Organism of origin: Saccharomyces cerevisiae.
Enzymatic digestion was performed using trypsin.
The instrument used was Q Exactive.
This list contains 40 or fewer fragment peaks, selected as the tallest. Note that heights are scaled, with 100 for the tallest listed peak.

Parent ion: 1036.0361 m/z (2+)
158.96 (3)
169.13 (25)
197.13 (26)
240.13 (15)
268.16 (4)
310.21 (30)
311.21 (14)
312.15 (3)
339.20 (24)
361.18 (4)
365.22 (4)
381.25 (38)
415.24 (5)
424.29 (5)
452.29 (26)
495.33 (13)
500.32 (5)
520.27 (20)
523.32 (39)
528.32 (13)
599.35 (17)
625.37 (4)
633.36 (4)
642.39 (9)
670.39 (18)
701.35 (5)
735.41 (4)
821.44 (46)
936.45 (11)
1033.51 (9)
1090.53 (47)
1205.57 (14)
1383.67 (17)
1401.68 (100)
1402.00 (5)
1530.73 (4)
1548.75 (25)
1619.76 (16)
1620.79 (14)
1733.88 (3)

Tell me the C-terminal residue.
It is lysine (K).

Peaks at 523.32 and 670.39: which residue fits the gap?
Measured gap 147.07 versus residue mass 147.07: a match to phenylalanine (F).

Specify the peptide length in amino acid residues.
22 residues.

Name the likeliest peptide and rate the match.
#1 AAPVLAFPVDGPN[+0.9840]STIGGASTK [99%]

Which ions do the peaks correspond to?
520.27 y(6)
633.36 y(7)
821.44 y(9)
936.45 y(10)
1033.51 y(11)
1090.53 y(12)
1205.57 y(13)
1401.68 y(15)
701.35 y(15)++
1548.75 y(16)
240.13 b(3)
339.20 b(4)
452.29 b(5)
523.32 b(6)
670.39 b(7)
1383.67 y(15)-H2O
1530.73 y(16)-H2O
311.21 a(4)
424.29 a(5)
495.33 a(6)
642.39 a(7)
169.13 int(PV-CO)
197.13 int(PV)
268.16 int(APV)
310.21 int(PVL)
312.15 int(PVD)
381.25 int(APVL)
528.32 int(PVLAF)